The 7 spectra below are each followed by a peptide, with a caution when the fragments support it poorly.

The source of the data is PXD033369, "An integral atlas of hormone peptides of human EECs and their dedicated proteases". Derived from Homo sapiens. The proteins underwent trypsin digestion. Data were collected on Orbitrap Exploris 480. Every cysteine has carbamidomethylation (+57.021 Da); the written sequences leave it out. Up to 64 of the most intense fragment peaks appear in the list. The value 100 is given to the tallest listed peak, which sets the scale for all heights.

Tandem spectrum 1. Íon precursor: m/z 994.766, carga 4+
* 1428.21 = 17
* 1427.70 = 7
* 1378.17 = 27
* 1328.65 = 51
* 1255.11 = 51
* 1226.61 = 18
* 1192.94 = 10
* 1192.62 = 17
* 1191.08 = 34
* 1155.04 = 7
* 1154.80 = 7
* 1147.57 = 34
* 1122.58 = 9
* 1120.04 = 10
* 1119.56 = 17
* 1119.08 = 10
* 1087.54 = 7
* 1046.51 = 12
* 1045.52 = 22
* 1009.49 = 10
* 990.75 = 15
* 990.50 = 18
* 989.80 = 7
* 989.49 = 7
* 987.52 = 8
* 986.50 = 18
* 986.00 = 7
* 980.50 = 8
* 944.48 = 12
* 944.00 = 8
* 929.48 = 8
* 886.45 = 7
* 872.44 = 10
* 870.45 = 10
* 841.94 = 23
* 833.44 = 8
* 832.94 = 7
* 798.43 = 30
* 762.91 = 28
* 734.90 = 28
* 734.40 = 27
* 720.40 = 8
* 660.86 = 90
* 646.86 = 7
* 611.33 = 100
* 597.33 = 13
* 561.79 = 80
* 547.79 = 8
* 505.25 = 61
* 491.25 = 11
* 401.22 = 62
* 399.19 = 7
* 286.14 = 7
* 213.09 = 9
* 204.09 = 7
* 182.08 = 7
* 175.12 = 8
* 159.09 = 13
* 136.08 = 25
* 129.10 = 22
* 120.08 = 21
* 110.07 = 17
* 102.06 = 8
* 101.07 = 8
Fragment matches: 175.12 is y1 +R | 401.22 is y3 +PE | 1045.52 is y18++ | 1147.57 is y20++ +GF | 1191.08 is y21++ +S | 1226.61 is y22++ +A | 1255.11 is y23++ +G | 1328.65 is y24++ +F | 1378.17 is y25++ +V | 1427.70 is y26++ +V | 872.44 is b7 | 1009.49 is b8 +H | 505.25 is b8++ | 1122.58 is b9 +L | 561.79 is b9++ | 611.33 is b10++ +V | 660.86 is b11++ +V | 734.40 is b12++ +F | 762.91 is b13++ +G | 798.43 is b14++ +A | 841.94 is b15++ +S | 870.45 is b16++ +G | 944.00 is b17++ +F | 832.94 is b15-H2O++ | 986.00 is b18-NH3++ | 990.50 is precursor-NH3++++ | 213.09 is internal DP | 101.07 is imm(Q) | 102.06 is imm(E) | 110.07 is imm(H) | 120.08 is imm(F) | 734.90 is b12++ isotope | 833.44 is b15-H2O++ isotope | 990.75 is precursor-NH3++++ isotope | 1428.21 is y26++ isotope
Call: [Acetyl]-ATEQRPFHLVVFGASGFTGQFVTEEVAREQVDPER
How sure: good, 90%
Formula: C177H267N49O56
Calculated mass: 3974.9551 Da
Share of listed intensity explained: 76%
Protein: Saccharopine dehydrogenase-like oxidoreductase (SCCPDH, Q8NBX0)

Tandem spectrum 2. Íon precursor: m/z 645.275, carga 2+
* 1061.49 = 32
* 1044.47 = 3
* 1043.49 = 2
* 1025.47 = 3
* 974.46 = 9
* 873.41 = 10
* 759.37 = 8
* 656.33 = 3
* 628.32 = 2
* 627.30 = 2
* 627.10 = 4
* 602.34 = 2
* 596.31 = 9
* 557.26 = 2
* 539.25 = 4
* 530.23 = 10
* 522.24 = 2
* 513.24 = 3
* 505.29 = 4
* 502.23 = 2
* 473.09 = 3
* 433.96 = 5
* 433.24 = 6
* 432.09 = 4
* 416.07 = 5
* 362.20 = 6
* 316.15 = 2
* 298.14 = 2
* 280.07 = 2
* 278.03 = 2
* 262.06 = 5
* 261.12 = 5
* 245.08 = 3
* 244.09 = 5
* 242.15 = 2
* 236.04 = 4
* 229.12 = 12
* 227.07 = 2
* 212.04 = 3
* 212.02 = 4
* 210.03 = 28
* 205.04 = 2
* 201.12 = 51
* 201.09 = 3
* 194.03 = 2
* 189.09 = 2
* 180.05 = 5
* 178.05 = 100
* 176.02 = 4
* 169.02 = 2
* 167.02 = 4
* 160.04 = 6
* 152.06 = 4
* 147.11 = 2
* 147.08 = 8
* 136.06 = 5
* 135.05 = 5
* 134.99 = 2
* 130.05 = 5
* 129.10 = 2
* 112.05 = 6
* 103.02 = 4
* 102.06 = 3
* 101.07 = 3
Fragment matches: 147.08 is y1 +Q | 261.12 is y2 +N | 201.09 is b2 +EA | 557.26 is b5 +LQD | 656.33 is b6 +V | 130.05 is y1-NH3 | 244.09 is y2-NH3 | 539.25 is b5-H2O | 102.06 is a1 | 101.07 is imm(Q)
Call: EALQDVEDENQ
How sure: good, 90%
Formula: C51H80N14O25
Calculated mass: 1288.5419 Da
Share of listed intensity explained: 9%
Protein: 14-3-3 protein epsilon (YWHAE, P62258)
Probable co-eluting peptide: DISTNYYASQK (2+, m/z 645.31): 147.11 is y1 | 229.12 is b2 | 316.15 is b3 | 362.20 is y3 | 433.24 is y4 | 596.31 is y5 | 759.37 is y6 | 873.41 is y7 | 974.46 is y8 | 1061.49 is y9

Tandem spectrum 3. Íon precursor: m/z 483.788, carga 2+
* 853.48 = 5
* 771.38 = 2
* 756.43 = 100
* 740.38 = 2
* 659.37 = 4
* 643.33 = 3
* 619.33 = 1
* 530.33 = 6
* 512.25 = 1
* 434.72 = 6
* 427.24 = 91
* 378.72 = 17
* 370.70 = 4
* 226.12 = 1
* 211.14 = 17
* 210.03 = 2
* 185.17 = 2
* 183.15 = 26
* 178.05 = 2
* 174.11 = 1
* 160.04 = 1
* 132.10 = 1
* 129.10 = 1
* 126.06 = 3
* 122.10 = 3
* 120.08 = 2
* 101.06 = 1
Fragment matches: 132.10 is y1 +I | 530.33 is y4 +ERL | 659.37 is y5 +E | 756.43 is y6 +P | 378.72 is y6++ | 853.48 is y7 +P | 427.24 is y7++ | 211.14 is b2 +LP | 183.15 is a2 | 512.25 is internal PEER
Call: LPPEERLI
How sure: firm, 99%
Formula: C44H75N11O13
Calculated mass: 965.5546 Da
Share of listed intensity explained: 88%
Protein: Protein crumbs homolog 3 (CRB3, Q9BUF7)

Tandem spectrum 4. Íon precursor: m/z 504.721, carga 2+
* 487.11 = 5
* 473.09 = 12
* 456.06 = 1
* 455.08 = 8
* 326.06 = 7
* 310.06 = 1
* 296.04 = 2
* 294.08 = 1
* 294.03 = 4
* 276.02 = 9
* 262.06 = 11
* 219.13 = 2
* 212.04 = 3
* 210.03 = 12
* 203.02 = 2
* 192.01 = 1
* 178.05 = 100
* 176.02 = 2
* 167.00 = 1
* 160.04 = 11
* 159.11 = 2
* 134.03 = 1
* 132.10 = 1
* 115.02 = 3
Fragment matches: 132.10 is y1 +L | 219.13 is y2 +S | 159.11 is a2
Call: SVDQEACSL
How sure: good, 90%
Formula: C39H65N11O18S
Calculated mass: 1007.4230 Da
Share of listed intensity explained: 3%
Protein: V-set and transmembrane domain-containing protein 2-like protein (VSTM2L, Q96N03)

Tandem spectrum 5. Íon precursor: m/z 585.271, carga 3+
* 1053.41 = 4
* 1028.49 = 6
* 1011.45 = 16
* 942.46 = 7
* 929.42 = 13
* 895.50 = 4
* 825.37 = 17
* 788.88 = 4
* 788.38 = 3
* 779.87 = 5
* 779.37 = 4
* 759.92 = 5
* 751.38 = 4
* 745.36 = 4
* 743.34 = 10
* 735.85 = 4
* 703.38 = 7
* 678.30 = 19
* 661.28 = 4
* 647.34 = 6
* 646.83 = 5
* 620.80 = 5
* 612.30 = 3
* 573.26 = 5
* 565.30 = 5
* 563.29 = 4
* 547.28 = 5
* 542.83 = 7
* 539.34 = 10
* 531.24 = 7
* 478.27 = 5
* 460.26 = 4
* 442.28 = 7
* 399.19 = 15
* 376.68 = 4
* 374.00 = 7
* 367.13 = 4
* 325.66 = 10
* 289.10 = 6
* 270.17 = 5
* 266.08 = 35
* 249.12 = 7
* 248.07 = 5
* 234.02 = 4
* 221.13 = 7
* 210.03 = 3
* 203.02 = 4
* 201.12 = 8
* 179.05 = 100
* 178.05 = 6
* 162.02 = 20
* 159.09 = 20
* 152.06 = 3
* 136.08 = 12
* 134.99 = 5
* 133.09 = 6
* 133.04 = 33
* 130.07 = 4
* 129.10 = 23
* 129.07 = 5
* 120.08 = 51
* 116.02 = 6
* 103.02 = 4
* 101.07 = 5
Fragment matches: 179.05 is y1 +C | 266.08 is y2 +S | 367.13 is y3 +T | 743.34 is y6 +KTF | 929.42 is y7 +W | 129.07 is b2 +AG | 289.10 is b3 +C | 531.24 is b5 +KN | 678.30 is b6 +F | 825.37 is b7 +F | 1011.45 is b8 +W | 620.80 is b10++ +KT | 788.38 is b13++ +FTS | 248.07 is y2-H2O | 661.28 is b6-NH3 | 735.85 is b12-H2O++ | 779.37 is b13-H2O++ | 779.87 is b13-NH3++ | 101.07 is a2 | 221.13 is internal TF-CO | 249.12 is internal TF | 478.27 is internal KTFT | 120.08 is imm(F) | 133.04 is imm(C(cam)) | 159.09 is imm(W) | 788.88 is b13++ isotope
Call: AGCKNFFWKTFTSC
How sure: firm, 99%
Formula: C80H112N20O21S2
Calculated mass: 1752.7752 Da
Share of listed intensity explained: 61%
Protein: Somatostatin (SST, P61278)

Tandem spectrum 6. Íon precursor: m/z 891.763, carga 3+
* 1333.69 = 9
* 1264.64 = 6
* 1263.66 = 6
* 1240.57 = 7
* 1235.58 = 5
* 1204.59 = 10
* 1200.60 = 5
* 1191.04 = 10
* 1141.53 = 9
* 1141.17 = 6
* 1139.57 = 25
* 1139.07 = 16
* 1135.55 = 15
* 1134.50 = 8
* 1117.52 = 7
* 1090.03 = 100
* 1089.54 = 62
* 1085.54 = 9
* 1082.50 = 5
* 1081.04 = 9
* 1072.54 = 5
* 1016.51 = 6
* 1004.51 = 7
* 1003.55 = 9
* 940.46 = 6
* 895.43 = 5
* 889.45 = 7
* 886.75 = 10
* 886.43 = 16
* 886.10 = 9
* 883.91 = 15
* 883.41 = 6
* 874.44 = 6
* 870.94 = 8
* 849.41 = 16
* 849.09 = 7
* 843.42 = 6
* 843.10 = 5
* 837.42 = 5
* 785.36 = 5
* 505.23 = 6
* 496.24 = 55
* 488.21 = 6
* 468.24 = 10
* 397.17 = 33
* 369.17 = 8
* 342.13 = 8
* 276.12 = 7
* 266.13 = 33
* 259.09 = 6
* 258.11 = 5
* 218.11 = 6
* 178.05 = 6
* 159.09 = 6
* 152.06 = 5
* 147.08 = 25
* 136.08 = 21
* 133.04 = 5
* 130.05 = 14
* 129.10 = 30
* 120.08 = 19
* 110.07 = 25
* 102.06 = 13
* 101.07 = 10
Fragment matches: 276.12 is y2 +QE | 505.23 is y4 +TQ | 1004.51 is y8 | 1135.55 is y9 +M | 1263.66 is y10 +K | 1089.54 is y19++ | 1139.07 is y20++ +V | 1204.59 is y21++ +M | 266.13 is b3 +AGH | 397.17 is b4 +M | 496.24 is b5 +V | 130.05 is y1-H2O | 258.11 is y2-H2O | 259.09 is y2-NH3 | 488.21 is y4-NH3 | 101.07 is a2 | 369.17 is a4 | 468.24 is a5 | 886.10 is precursor-NH3+++ | 102.06 is imm(E) | 110.07 is imm(H) | 886.43 is precursor-NH3+++ isotope | 1139.57 is y20++ isotope
Call: AGHMVPSDQGDMALKMMRLVTQQE
How sure: good, 90%
Formula: C110H185N33O36S4
Calculated mass: 2672.2543 Da
Share of listed intensity explained: 47%
Protein: Retinoid-inducible serine carboxypeptidase (SCPEP1, Q9HB40)

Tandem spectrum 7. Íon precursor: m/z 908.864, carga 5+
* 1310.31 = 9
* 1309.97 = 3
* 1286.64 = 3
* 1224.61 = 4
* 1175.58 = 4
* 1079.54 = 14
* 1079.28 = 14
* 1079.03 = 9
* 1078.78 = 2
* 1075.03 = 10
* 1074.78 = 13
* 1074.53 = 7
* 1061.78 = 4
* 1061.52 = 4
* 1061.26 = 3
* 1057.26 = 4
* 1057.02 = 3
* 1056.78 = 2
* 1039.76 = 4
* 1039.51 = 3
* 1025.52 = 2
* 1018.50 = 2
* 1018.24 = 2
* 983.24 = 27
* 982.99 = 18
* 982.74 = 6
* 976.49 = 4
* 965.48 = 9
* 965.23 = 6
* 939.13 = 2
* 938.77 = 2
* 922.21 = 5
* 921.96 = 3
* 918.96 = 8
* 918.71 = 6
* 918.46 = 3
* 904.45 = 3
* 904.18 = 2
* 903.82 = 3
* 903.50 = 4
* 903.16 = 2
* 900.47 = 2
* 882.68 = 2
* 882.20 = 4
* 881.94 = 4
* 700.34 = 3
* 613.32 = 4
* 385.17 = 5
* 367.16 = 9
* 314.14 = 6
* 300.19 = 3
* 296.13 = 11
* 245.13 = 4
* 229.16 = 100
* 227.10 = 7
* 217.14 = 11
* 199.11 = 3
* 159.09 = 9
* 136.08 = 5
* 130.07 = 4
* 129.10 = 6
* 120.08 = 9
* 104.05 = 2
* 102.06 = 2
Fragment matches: none made
Call: unidentified